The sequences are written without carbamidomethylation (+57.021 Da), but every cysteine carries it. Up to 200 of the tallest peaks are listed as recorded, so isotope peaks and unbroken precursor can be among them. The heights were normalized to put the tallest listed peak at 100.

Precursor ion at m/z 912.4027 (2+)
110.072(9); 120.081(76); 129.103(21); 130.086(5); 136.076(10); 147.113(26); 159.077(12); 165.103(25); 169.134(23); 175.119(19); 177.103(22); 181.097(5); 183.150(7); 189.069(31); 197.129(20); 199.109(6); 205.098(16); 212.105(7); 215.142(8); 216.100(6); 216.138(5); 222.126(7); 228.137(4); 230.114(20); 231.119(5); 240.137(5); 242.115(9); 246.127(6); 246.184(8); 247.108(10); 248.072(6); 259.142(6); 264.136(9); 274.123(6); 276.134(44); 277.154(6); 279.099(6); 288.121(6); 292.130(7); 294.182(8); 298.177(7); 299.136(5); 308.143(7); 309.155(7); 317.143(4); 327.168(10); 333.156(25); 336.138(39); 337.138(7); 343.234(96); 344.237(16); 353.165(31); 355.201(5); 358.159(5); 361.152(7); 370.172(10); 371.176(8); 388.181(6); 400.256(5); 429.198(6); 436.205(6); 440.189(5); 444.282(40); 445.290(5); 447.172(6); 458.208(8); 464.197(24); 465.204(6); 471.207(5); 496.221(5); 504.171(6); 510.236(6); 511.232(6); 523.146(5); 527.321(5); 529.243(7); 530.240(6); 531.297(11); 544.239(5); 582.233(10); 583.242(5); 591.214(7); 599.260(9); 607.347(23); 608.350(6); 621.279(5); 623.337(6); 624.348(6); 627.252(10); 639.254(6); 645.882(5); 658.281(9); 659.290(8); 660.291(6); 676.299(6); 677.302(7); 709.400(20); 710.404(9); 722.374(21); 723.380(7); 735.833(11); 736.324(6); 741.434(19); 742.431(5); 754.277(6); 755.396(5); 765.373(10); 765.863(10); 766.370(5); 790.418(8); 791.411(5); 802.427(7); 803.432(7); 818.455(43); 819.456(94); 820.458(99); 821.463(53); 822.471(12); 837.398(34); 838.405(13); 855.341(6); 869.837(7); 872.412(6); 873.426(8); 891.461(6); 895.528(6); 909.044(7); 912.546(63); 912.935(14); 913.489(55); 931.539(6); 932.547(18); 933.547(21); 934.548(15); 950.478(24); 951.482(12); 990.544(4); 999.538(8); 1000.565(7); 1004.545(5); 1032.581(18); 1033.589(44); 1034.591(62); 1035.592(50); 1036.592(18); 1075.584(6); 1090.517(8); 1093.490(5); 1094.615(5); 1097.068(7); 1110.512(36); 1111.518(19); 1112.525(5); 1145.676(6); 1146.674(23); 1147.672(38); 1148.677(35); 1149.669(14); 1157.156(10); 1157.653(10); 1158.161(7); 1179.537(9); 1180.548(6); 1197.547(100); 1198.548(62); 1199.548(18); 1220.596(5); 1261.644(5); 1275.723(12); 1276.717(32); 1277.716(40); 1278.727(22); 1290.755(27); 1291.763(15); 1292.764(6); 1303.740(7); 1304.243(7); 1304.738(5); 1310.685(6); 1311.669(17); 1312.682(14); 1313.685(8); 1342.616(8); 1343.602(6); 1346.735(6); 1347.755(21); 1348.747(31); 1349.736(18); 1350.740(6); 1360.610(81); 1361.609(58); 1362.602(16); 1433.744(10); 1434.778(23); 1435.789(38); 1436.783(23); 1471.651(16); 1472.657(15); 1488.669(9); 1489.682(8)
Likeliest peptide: MGFQYSCIDDYTPVK
Estimated probability: 0.99
Modifications: only the fixed ones | Elemental formula: C81H118N18O26S2 | Share of listed intensity explained: 34% | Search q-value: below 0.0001 | Organism: Bos taurus | Residues whose order the peaks leave open: M1-G2
Annotated peaks: 120.081 is imm. F, 129.103 is y(1)-H2O, 130.086 is y(1)-NH3, 136.076 is imm. Y, 147.113 is y(1), 189.069 is b(2), 246.184 is y(2), 298.177 is internal TPV, 308.143 is a(3), 333.156 is internal GFQ, 336.138 is b(3), 337.138 is b(3) 13C, 343.234 is y(3), 344.237 is y(3) 13C, 361.152 is internal SCI, 436.205 is a(4), 444.282 is y(4), 445.290 is y(4) 13C, 447.172 is b(4)-NH3, 464.197 is b(4), 465.204 is b(4) 13C, 496.221 is internal GFQY, 607.347 is y(5), 608.350 is y(5) 13C, 722.374 is y(6), 723.380 is y(6) 13C, 735.833 is y(12)-H2O++, 736.324 is y(12)-NH3++, 837.398 is y(7), 838.405 is y(7) 13C, 950.478 is y(8), 951.482 is y(8) 13C, 1093.490 is y(9)-NH3, 1110.512 is y(9), 1111.518 is y(9) 13C, 1112.525 is y(9) 13C2, 1179.537 is y(10)-H2O, 1180.548 is y(10)-H2O 13C, 1197.547 is y(10), 1198.548 is y(10) 13C, 1199.548 is y(10) 13C2, 1360.610 is y(11), 1361.609 is y(11) 13C, 1362.602 is y(11) 13C2, 1471.651 is y(12)-NH3, 1472.657 is y(12)-NH3 13C, 1488.669 is y(12), 1489.682 is y(12) 13C

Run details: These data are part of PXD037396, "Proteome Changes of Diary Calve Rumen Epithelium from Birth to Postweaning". The origin of the sample is Bos taurus. Recorded for this sample: strain: Holstein; material: rumen epithelium. Digested with trypsin. The peptide ions were fragmented by HCD; the mass spectrometer was Q Exactive HF.